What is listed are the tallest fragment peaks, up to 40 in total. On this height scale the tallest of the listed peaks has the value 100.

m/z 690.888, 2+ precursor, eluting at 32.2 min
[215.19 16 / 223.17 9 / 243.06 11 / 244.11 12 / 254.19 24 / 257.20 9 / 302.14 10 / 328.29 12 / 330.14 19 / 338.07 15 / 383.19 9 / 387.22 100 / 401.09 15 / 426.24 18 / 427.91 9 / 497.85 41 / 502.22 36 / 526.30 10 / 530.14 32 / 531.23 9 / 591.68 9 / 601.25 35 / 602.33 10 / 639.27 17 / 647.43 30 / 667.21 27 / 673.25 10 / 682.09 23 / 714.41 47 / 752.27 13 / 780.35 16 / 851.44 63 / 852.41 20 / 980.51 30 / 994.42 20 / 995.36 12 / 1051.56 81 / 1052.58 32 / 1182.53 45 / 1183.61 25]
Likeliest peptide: K[Butyryl]MAEHIVDLVR (0.90)
Elemental formula: C61H105N17O17S | Calculated mass: 1379.7595 Da | Intensity explained: 83% | Bonds covered: 8 of 10 | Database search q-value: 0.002 | Species: Bacillus subtilis | Order taken from the database: L9-R11
Annotated peaks: a2 (302.14), b2 (330.14), b3-H2O (383.19), y3 (387.22), b3 (401.09), y7^2 (426.24), b8^2 (497.85), y4 (502.22), y9^2 (526.30), b4 (530.14), b4 M+1 (531.23), y10^2 (591.68), y5 (601.25), y5 M+1 (602.33), a5 (639.27), b5 (667.21), precursor-H2O^2 (682.09), y6 (714.41), b6 (780.35), y7 (851.44), y7 M+1 (852.41), y8 (980.51), b8 (994.42), b8 M+1 (995.36), y9 (1051.56), y9 M+1 (1052.58), y10 (1182.53), y10 M+1 (1183.61)

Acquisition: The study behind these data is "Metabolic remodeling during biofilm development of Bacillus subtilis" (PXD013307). Sample from Bacillus subtilis subsp. subtilis NCIB 3610 = ATCC 6051 = DSM 10. The sample: strain: NCIB 3610; material: pellicle biofilm cells; time: 28 h. Proteins were proteolysed with trypsin. How were the ions fragmented? By HCD. Fragment masses are of low resolution, good to about 0.5 m/z.